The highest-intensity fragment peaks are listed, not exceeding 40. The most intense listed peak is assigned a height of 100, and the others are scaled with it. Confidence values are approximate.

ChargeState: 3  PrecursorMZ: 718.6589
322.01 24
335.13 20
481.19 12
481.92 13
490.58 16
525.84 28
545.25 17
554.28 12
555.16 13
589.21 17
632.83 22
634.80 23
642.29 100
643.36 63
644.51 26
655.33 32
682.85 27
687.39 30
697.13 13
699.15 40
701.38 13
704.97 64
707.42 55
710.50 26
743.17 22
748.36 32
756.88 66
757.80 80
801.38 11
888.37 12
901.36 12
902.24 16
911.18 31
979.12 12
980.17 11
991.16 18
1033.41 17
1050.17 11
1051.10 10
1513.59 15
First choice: (tmt)-GNSSMDSAAGC(cam)SGTPPIC(cam)R - 0.90
Chemical formula: C81[13C]4H141N26[15N]O32S3
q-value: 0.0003
Species: Homo sapiens
Neutral mass: 2152.955 Da
Residues the ladder does not order: G1-A9, C11-G13, P16-I17, C18-R19
Marked peaks:
m/z 322.01: y5 2+
m/z 335.13: y2
m/z 525.84: b9 2+
m/z 545.25: y4
m/z 554.28: b10 2+
m/z 642.29: y5
m/z 743.17: y6
m/z 756.88: b14 2+
m/z 901.36: b17-H2O 2+
m/z 1033.41: b9-NH3

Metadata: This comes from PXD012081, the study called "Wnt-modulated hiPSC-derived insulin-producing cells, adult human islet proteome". Sample: Homo sapiens. The sample: run type: fraction series; material: hiPSC-derived pancreatic endocrine cells and adult pancreatic islets (mixed in TMT pool); extract: basic pH reversed-phase peptide fraction. The enzyme used for digestion was trypsin. The spectra come from Orbitrap Fusion, and fragmentation was by CID. The fragment scans are low resolution (about ±0.5 m/z).